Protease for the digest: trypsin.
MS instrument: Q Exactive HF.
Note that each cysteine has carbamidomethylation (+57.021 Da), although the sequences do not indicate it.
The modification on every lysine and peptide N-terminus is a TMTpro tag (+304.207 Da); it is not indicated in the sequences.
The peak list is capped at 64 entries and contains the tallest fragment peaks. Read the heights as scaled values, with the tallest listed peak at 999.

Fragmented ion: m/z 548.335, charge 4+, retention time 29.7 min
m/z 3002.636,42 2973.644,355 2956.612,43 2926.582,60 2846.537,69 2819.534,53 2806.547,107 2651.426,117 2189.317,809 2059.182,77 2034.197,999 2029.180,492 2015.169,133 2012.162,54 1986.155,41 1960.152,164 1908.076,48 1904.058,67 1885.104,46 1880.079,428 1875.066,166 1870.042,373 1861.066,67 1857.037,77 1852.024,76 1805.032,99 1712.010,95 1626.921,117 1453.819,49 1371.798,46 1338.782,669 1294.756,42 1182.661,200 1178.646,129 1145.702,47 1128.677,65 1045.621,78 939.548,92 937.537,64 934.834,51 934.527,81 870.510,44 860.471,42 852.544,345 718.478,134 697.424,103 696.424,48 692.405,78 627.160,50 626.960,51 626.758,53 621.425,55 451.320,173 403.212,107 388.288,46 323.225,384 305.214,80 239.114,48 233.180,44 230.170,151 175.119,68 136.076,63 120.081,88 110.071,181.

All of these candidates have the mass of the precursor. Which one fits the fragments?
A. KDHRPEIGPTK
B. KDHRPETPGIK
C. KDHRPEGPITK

B.

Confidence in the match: near certain
Peak assignments: 110.071 is imm(H) | 305.214 is intact tag | 451.320 is y1 | 621.425 is y3 | 718.478 is y4 | 852.544 is b2 | 870.510 is b10^2+ | 1045.621 is y7 | 1128.677 is b4-NH3 | 1145.702 is b4 | 1338.782 is y9 | 1371.798 is b6 | 1453.819 is y10 | 1626.921 is b9